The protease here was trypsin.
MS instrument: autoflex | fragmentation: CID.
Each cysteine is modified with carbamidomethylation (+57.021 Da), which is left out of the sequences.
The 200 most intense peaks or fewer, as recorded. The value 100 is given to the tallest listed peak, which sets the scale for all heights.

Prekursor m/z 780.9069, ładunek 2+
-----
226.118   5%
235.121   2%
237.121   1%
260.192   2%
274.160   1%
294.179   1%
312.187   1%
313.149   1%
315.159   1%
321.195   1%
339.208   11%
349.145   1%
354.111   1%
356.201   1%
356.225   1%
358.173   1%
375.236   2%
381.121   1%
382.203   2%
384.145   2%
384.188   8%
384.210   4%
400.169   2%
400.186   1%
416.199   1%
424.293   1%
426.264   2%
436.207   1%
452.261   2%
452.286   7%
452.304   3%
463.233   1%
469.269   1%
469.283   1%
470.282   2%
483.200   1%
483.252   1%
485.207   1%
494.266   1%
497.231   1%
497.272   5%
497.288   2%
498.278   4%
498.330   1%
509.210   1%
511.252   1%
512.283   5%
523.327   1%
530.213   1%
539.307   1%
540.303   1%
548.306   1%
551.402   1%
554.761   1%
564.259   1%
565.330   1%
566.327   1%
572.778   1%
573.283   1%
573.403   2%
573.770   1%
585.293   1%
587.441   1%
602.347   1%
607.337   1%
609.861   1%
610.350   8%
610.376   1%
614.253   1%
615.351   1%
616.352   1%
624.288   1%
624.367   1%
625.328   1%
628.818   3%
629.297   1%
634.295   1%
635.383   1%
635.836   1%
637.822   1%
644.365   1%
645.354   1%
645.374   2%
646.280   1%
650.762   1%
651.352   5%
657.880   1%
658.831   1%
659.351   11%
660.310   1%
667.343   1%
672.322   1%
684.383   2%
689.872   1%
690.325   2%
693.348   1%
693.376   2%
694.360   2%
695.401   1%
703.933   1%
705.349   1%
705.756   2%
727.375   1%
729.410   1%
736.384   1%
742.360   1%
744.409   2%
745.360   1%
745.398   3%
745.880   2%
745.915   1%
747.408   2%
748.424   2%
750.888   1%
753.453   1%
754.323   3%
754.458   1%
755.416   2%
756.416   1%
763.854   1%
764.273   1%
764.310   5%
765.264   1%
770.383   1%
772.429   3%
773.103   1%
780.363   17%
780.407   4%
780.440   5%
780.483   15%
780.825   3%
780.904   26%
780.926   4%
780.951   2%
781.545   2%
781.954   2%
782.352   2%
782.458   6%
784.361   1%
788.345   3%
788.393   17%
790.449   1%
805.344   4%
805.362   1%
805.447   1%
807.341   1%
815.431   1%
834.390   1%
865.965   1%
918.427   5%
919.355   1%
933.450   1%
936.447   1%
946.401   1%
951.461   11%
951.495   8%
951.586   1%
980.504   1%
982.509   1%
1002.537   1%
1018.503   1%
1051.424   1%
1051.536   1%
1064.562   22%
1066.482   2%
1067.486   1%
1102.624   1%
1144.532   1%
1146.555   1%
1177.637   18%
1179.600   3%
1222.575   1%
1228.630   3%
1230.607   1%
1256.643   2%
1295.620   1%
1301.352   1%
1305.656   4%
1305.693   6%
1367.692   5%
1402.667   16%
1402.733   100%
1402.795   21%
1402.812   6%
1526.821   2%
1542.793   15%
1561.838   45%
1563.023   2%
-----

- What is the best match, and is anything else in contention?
  ASPQILYEFHDLK
ID confidence: confident
Other contenders: nothing close

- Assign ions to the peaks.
  260.192 -> y2 | 512.283 -> y4 | 659.351 -> y5 | 788.393 -> y6 | 951.461 -> y7 | 1064.562 -> y8 | 1177.637 -> y9 | 1305.693 -> y10 | 1402.733 -> y11 | 745.398 -> y12^2 | 384.188 -> b4 | 497.272 -> b5 | 610.350 -> b6 | 494.266 -> y4-H2O | 770.383 -> y6-H2O | 933.450 -> y7-H2O | 693.348 -> y11-NH3^2 | 736.384 -> y12-H2O^2 | 755.416 -> b7-H2O | 585.293 -> b10-NH3^2 | 780.904 -> prec^2 | 226.118 -> internal PQ | 313.149 -> internal SPQ | 452.286 -> internal PQIL | 615.351 -> internal PQILY | 756.416 -> b7-H2O 13C

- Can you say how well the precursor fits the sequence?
  Using the theoretical m/z of 780.9065, one obtains an error of +0.5 ppm.